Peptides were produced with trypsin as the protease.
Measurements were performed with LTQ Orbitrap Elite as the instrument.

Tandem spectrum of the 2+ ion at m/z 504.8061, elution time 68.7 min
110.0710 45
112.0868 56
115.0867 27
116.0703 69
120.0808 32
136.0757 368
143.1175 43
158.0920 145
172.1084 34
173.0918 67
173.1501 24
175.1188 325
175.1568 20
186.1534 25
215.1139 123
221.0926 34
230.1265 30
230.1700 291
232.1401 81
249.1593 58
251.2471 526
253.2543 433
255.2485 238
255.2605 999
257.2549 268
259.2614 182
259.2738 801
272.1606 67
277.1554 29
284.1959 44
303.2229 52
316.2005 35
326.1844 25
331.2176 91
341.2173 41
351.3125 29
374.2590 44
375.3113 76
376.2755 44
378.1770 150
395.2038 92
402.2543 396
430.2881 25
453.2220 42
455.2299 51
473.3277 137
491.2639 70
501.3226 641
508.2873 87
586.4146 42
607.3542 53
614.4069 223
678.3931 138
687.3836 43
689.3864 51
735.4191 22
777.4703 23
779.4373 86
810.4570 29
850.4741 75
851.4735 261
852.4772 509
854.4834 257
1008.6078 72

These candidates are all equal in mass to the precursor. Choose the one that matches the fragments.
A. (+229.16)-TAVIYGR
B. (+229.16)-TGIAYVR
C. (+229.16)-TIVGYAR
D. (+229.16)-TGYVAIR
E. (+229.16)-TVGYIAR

Candidate A.

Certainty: 99%
Marked peaks:
| m/z | ion |
|---|---|
| 175.1188 | y1 |
| 232.1401 | y2 |
| 395.2038 | y3 |
| 508.2873 | y4 |
| 607.3542 | y5 |
| 678.3931 | y6 |
| 331.2176 | b1 |
| 402.2543 | b2 |
| 501.3226 | b3 |
| 614.4069 | b4 |
| 777.4703 | b5 |
| 158.0920 | y1-NH3 |
| 215.1139 | y2-NH3 |
| 378.1770 | y3-NH3 |
| 491.2639 | y4-NH3 |
| 303.2229 | a1 |
| 374.2590 | a2 |
| 473.3277 | a3 |
| 586.4146 | a4 |
| 1008.6078 | precursor |
| 284.1959 | internal AVI |
| 112.0868 | imm. R-NH3 |
| 136.0757 | imm. Y |
| 230.1700 | whole tag |